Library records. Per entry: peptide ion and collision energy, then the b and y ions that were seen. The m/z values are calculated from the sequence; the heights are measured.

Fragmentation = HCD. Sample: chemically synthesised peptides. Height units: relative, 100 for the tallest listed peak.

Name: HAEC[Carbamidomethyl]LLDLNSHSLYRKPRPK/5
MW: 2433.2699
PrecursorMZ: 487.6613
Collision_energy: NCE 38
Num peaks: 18
147.113 37 y(1)
209.103 71 b(2)
244.166 16 y(2)
338.146 30 b(3)
456.933 7 y(11)^3
497.319 12 y(4)
498.177 98 b(4)
529.335 11 y(8)^2
532.642 6 y(13)^3
570.985 23 y(14)^3
572.851 37 y(9)^2
611.261 49 b(5)
625.414 9 y(5)
641.381 27 y(10)^2
684.897 56 y(11)^2
741.918 100 y(12)^2
798.460 24 y(13)^2
855.974 21 y(14)^2

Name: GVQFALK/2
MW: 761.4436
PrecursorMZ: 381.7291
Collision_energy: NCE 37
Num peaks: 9
147.113 100 y(1)
157.097 35 b(2)
239.655 1 y(4)^2
260.197 65 y(2)
285.156 5 b(3)
331.234 50 y(3)
353.218 1 y(6)^2
478.302 25 y(4)
606.361 8 y(5)

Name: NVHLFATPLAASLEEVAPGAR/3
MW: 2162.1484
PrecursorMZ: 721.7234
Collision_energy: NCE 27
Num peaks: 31
175.119 6 y(1)
303.178 3 y(3)
351.178 3 b(3)
400.230 100 y(4)
440.737 13 b(8)^2
464.262 8 b(4)
471.267 80 y(5)
497.279 21 b(9)^2
532.798 54 b(10)^2
568.317 29 b(11)^2
570.336 56 y(6)
611.330 8 b(5)
611.833 24 b(12)^2
668.375 7 b(13)^2
682.367 14 b(6)
690.878 4 y(14)^2
699.378 53 y(7)
732.896 16 b(14)^2
783.415 36 b(7)
797.417 15 b(15)^2
828.421 93 y(8)
846.951 12 b(16)^2
882.470 4 b(17)^2
941.505 21 y(9)
993.552 19 b(9)
1028.537 22 y(10)
1064.589 13 b(10)
1099.574 10 y(11)
1135.626 16 b(11)
1170.611 6 y(12)
1222.658 9 b(12)